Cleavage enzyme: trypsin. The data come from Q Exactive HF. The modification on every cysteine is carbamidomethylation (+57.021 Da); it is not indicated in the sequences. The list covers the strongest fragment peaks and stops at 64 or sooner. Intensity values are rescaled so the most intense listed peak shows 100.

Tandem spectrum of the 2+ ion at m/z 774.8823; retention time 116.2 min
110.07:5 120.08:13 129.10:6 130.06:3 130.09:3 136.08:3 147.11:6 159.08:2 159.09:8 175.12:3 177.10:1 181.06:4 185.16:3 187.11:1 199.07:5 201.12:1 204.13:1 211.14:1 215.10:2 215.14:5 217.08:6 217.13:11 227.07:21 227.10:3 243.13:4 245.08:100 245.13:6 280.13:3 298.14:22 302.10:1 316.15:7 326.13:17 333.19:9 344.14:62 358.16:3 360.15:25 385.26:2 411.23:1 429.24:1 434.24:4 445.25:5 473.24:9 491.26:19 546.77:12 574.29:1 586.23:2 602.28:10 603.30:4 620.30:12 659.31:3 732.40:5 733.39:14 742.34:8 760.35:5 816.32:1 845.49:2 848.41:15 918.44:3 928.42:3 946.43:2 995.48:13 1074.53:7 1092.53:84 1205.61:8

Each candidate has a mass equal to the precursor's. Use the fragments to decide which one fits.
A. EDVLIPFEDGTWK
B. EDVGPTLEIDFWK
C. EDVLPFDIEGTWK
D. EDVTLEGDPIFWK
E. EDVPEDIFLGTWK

It's C: EDVLPFDIEGTWK. b and y ions matched: 9 for A, 5 for B, 13 for C, 5 for D and 7 for E.

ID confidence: near certain, 99%
Fragment assignments: 245.08 [b2], 1092.53 [y9], 344.14 [b3], 360.15 [internal PFD], 227.07 [b2-H2O], 491.26 [y4], 326.13 [b3-H2O], 848.41 [y7], 733.39 [y6], 120.08 [immonium F], 995.48 [y8], 620.30 [y5], 546.77 [y9++], 217.13 [internal PF-CO], 602.28 [internal PFDIE], 473.24 [internal LPFD], 333.19 [y2], 1205.61 [y10], 159.09 [immonium W], 316.15 [a3], 1074.53 [y9-H2O], 245.13 [internal PF], 129.10 [y1-H2O], 147.11 [y1], 217.08 [a2], 215.14 [internal IE-CO], 243.13 [internal IE], 434.24 [y3], 130.09 [y1-NH3], 659.31 [internal PFDIEG], 358.16 [internal DIE], 215.10 [internal DV], 159.08 [internal GT], 187.11 [internal DV-CO], 211.14 [internal LP]